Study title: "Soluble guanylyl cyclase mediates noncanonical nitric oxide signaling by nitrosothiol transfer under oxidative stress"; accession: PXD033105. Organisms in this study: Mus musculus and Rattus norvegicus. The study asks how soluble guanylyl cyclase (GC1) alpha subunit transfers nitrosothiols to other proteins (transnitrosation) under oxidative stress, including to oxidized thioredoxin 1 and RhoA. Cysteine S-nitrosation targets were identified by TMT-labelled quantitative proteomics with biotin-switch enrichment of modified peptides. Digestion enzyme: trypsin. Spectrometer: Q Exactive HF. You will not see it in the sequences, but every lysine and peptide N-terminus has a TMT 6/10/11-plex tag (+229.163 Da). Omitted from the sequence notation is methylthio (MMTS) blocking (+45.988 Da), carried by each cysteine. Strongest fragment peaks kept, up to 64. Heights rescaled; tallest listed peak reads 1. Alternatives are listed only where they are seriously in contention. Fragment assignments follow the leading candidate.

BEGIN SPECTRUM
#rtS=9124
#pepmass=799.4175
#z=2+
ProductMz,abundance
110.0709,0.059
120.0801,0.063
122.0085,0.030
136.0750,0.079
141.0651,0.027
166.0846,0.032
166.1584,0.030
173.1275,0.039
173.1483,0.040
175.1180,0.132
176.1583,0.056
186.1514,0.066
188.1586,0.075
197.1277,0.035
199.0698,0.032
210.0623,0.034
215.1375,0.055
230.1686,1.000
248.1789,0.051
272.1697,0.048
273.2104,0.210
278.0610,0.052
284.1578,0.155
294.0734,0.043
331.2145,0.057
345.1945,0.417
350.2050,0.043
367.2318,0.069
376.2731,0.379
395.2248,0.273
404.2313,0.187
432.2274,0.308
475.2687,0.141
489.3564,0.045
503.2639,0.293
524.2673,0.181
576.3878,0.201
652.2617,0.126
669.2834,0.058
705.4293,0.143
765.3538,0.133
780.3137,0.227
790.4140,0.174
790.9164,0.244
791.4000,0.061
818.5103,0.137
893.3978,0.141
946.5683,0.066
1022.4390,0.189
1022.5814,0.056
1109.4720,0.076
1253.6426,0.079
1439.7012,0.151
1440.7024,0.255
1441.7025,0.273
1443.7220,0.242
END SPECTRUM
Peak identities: 376.2731 -> y1+ +K | 489.3564 -> y2+ +L | 576.3878 -> y3+ +S | 705.4293 -> y4+ +E | 818.5103 -> y5+ +L | 946.5683 -> y6+ +Q | 1253.6426 -> y9+ +SAC | 345.1945 -> b1+ +D | 432.2274 -> b2+ +S | 503.2639 -> b3+ +A | 652.2617 -> b4+ +C | 780.3137 -> b5+ +Q | 893.3978 -> b6+ +L | 1022.4390 -> b7+ +E | 1109.4720 -> b8+ +S | 404.2313 -> a2+ | 475.2687 -> a3+ | 790.4140 -> precursor-H2O++ | 278.0610 -> internal CQ | 230.1686 -> whole tag | 790.9164 -> precursor-H2O++ iso1
Proposed peptide: DSACQLESLK (0.99)
Mods: only the fixed ones
Molecular formula: C61[13C]8H118N14[15N]2O22S2
Calculated monoisotopic mass: 1596.8257 Da
Error: -3.3 ppm
Bond coverage: 9 of 9
Observed mass: 1596.820 Da
Order taken from the database: none